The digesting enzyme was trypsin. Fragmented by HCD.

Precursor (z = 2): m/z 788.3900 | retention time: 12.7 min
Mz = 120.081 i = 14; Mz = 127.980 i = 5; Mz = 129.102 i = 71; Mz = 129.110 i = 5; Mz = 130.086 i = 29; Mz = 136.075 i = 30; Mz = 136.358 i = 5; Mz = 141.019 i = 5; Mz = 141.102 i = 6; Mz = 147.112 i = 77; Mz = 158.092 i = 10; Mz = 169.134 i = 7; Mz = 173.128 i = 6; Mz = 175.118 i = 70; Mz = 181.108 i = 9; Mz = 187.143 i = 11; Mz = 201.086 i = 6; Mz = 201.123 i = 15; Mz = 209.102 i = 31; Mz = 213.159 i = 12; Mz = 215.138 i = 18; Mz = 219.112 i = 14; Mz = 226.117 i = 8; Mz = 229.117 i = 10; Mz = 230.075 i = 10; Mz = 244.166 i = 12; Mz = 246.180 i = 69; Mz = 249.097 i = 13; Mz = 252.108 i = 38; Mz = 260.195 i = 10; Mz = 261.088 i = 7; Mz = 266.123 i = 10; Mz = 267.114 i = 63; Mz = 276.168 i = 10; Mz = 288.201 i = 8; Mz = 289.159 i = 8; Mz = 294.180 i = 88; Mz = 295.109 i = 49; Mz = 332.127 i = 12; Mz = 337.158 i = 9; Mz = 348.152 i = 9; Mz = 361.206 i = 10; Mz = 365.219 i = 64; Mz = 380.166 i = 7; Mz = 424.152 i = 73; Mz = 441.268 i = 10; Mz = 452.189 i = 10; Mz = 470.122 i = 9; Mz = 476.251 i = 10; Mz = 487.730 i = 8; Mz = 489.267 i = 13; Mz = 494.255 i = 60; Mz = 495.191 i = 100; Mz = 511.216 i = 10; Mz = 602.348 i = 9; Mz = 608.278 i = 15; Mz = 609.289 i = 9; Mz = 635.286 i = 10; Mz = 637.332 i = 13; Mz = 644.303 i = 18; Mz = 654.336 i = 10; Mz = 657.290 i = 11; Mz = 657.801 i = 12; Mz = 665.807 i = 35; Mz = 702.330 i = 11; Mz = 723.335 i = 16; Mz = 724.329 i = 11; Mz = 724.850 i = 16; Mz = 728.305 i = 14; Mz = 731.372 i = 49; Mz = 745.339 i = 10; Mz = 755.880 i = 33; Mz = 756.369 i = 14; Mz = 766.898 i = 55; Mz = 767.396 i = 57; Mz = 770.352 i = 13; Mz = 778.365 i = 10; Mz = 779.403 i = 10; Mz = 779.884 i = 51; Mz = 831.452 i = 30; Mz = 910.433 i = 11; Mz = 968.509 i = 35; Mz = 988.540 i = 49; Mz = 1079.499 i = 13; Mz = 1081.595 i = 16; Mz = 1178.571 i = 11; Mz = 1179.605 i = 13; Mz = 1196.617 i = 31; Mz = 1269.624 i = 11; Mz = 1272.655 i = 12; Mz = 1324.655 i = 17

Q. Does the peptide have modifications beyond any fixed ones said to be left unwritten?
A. Yes. The peptide carries the following: carbamylation on the N-terminus.

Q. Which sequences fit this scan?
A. (carb)-AHQDIHTQLQDVK
Conf.: high

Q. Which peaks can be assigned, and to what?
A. 147.11 is y_1 | 246.18 is y_2 | 361.21 is y_3 | 489.27 is y_4 | 602.35 is y_5 | 831.45 is y_7 | 968.51 is y_8 | 1081.60 is y_9 | 1196.62 is y_10 | 731.37 is y_12++ | 252.11 is b_2 | 380.17 is b_3 | 495.19 is b_4 | 608.28 is b_5 | 745.34 is b_6 | 665.81 is b_11++ | 129.10 is y_1-H2O | 130.09 is y_1-NH3 | 476.25 is y_8-NH3++ | 1179.61 is y_10-NH3 | 654.34 is y_11-NH3++ | 728.31 is b_6-NH3 | 657.29 is b_11-NH3++ | 779.88 is parent-NH3++

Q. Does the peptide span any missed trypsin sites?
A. None.

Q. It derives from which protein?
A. Golgi integral membrane protein 4 (GOLIM4, O00461), residues 188 to 200.